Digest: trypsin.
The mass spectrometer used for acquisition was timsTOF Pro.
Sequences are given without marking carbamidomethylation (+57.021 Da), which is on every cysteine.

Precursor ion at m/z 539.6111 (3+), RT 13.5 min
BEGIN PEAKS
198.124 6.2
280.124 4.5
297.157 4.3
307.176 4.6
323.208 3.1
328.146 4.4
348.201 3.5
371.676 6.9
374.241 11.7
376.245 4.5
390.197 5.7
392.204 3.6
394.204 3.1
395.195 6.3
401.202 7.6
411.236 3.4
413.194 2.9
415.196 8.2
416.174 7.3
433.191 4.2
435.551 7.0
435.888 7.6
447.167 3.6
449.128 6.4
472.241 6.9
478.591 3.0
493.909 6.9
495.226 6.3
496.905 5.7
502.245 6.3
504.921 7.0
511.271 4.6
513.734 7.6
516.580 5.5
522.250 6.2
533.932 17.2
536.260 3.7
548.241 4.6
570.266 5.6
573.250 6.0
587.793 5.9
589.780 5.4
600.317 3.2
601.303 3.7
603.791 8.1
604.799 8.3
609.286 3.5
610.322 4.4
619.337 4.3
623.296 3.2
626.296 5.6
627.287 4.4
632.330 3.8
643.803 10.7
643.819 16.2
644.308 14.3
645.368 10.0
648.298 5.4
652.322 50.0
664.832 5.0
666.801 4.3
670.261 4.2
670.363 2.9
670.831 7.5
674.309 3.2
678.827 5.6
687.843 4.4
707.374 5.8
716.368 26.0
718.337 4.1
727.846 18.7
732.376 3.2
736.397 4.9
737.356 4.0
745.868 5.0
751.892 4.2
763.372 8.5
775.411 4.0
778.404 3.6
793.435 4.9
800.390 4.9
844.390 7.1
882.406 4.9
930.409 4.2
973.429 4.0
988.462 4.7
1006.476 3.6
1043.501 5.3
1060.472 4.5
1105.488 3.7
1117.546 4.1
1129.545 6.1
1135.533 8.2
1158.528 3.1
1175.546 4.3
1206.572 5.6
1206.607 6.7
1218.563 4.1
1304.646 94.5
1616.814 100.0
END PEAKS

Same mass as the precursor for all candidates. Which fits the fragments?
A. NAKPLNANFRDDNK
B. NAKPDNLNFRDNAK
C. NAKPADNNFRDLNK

The answer is C.

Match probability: 99%
Peaks accounted for:
* 297.157 = b3-NH3
* 374.241 = y3
* 394.204 = b4-NH3
* 411.236 = b4
* 413.194 = b8(2+)
* 472.241 = y4-NH3
* 502.245 = y8-NH3(2+)
* 533.932 = prec-NH3(3+)
* 603.791 = y10(2+)
* 643.803 = y11-NH3(2+)
* 644.308 = y11-NH3(2+)+i
* 645.368 = y5
* 652.322 = y11(2+)
* 678.827 = b12(2+)
* 707.374 = y12-H2O(2+)
* 716.368 = y12(2+)
* 751.892 = y13(2+)
* 775.411 = y6-NH3
* 1117.546 = y9-H2O
* 1135.533 = y9
* 1206.572 = y10
* 1616.814 = prec